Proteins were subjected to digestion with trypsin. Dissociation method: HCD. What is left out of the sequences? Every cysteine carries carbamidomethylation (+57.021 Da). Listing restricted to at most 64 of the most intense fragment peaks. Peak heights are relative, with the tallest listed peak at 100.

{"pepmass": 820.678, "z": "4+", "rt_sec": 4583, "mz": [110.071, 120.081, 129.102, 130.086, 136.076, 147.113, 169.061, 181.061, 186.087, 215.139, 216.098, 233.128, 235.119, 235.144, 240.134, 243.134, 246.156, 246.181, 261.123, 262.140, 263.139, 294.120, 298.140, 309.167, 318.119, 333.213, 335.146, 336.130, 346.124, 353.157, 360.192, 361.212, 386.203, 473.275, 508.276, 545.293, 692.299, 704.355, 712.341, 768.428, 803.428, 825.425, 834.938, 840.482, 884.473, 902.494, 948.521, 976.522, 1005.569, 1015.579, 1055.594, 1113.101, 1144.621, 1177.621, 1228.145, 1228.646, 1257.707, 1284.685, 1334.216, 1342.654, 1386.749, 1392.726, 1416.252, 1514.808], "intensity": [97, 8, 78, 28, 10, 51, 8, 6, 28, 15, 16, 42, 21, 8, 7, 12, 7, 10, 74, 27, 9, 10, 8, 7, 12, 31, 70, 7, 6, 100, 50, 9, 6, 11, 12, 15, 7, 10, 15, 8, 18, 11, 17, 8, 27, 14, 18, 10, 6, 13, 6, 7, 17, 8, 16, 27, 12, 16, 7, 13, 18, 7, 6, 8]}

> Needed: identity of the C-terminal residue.
Lysine, symbol K.

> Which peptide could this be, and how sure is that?
1. SQHPYVLTEDTLKVYLNKFRQSSPDSVK, probability 90%

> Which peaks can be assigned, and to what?
147.113 -> y1 +K, 246.181 -> y2 +V, 333.213 -> y3 +S, 545.293 -> y5 +PD, 1392.726 -> y12, 834.938 -> y14 2+ +YL, 884.473 -> y15 2+ +V, 948.521 -> y16 2+ +K, 1055.594 -> y18 2+ +TL, 1113.101 -> y19 2+ +D, 1177.621 -> y20 2+ +E, 1228.145 -> y21 2+ +T, 1284.685 -> y22 2+ +L, 1334.216 -> y23 2+ +V, 976.522 -> y25 3+ +PY, 216.098 -> b2 +SQ, 353.157 -> b3 +H, 712.341 -> b6 +PYV, 825.425 -> b7 +L, 129.102 -> y1-H2O, 130.086 -> y1-NH3, 335.146 -> b3-H2O, 336.130 -> b3-NH3, 215.139 -> int(LT), 233.128 -> int(PY-CO), 235.119 -> int(HP), 235.144 -> int(YV-CO), 261.123 -> int(PY), 263.139 -> int(YV), 346.124 -> int(TED), 360.192 -> int(PYV), 473.275 -> int(PYVL), 110.071 -> imm H, 120.081 -> imm F, 136.076 -> imm Y, 1228.646 -> y21 2+ isotope

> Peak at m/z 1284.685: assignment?
For m/z 1284.685, the assignment is y22 2+: the last 22 residues (LTEDTLKVYLNKFRQSSPDSVK), charge 2+.

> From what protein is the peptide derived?
Collagen alpha-3(VI) chain (COL6A3, P12111), residues 1919 to 1946.